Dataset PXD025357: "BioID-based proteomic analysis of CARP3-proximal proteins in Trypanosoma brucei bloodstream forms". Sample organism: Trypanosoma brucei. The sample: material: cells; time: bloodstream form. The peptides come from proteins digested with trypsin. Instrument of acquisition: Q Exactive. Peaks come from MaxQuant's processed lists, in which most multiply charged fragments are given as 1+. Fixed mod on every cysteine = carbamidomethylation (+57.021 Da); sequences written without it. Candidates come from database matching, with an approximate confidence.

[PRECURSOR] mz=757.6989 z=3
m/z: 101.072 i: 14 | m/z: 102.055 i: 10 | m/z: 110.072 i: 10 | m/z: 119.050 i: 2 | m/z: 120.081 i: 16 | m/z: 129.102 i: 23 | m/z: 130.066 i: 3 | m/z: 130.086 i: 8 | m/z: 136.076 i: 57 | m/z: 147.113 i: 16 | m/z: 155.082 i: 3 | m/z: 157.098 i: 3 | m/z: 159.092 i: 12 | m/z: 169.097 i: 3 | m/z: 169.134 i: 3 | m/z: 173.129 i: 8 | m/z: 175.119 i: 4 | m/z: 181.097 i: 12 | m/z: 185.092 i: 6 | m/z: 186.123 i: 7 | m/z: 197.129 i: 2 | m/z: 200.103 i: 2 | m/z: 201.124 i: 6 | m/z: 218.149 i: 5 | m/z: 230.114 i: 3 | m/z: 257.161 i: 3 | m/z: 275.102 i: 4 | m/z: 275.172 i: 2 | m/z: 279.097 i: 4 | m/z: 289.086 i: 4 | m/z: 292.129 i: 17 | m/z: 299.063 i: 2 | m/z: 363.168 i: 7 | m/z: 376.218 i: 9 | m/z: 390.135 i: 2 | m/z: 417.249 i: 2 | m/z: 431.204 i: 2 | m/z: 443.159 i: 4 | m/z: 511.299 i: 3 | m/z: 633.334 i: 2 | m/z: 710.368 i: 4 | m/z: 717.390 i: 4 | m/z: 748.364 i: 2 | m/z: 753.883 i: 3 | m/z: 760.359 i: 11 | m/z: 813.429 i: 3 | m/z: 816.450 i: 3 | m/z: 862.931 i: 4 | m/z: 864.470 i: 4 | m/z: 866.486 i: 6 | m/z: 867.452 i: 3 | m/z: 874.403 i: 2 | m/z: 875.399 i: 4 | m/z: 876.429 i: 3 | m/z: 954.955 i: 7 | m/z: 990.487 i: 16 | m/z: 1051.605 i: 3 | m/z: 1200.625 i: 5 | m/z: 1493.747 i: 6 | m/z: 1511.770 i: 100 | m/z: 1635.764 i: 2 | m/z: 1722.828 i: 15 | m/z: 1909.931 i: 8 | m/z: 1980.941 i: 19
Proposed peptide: YQAWSEYRPPFQDSVAQAK 90%
Modifications: none | Molecular formula: C104H147N27O31 | Calculated monoisotopic mass: 2270.0756 Da | Precursor error: -0.3 ppm | Matched intensity: 44% | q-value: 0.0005 | Protein: Uncharacterized protein (Tb05.27M3.50, Q57Z84) | Residues: 64-82 | Protein's organism: Trypanosoma brucei | Observed mass: 2270.075 Da
Explained peaks:
y1 147.113
y2 218.149
y4 417.249
y13++ 753.883
y15 1722.828
y16++ 954.955
y17++ 990.487
b2 292.129
b3 363.168
y1-H2O 129.102
y1-NH3 130.086
y2-NH3 201.124
b2-NH3 275.102
immonium Q 101.072
immonium E 102.055
immonium F 120.081
immonium Y 136.076
immonium W 159.092